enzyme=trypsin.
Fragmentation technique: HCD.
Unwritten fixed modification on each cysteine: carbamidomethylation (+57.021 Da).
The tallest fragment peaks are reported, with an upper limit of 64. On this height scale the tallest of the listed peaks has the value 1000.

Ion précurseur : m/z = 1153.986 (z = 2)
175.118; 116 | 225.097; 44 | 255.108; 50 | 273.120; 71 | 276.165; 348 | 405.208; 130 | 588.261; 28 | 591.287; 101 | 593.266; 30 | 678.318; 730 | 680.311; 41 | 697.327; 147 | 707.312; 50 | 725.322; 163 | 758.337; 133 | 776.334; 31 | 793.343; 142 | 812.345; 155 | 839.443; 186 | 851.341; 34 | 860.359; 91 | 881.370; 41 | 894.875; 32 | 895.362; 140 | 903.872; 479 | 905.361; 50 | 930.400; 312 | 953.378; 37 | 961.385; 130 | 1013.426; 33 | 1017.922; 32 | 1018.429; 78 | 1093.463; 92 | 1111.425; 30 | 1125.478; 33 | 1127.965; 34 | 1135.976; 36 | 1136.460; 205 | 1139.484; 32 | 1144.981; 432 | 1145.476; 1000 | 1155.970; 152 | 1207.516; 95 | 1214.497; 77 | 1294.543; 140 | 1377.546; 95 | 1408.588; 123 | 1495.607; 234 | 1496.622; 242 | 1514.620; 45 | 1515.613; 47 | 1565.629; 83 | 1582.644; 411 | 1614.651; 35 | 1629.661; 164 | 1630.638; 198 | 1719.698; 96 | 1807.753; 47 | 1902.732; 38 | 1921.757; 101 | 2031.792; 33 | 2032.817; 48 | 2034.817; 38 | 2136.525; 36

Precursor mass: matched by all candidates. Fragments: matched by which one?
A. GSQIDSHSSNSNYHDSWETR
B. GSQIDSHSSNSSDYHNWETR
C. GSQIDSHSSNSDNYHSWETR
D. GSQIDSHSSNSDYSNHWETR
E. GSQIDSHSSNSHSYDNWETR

Option A, GSQIDSHSSNSNYHDSWETR. b and y ions matched to peaks: 32 for A, 24 for B, 26 for C, 24 for D and 24 for E.

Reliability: secure, 99%
Annotated peaks:
mz,ion
175.12,y1 +R
276.17,y2 +T
405.21,y3 +E
591.29,y4 +W
678.32,y5 +S
793.34,y6 +D
930.40,y7 +H
1093.46,y8 +Y
1207.52,y9 +N
1294.54,y10 +S
1408.59,y11 +N
1495.61,y12 +S
1582.64,y13 +S
1719.70,y14 +H
860.36,y14++
903.87,y15++ +S
1921.76,y16 +D
961.39,y16++
2034.82,y17 +I
1017.92,y17++
1125.48,y19++ +SQ
273.12,b3 +GSQ
588.26,b6 +IDS
725.32,b7 +H
812.35,b8 +S
1013.43,b10 +SN
1214.50,b12 +SN
1377.55,b13 +Y
1514.62,b14 +H
1629.66,b15 +D
1902.73,b17 +SW
2031.79,b18 +E
1565.63,y13-NH3
851.34,y14-H2O++
894.88,y15-H2O++
895.36,y15-NH3++
255.11,b3-H2O
707.31,b7-H2O
881.37,b9-H2O
1496.62,b14-H2O
697.33,a7
1144.98,precursor-H2O++
1145.48,precursor-NH3++
225.10,int(SH)
1515.61,b14 M+1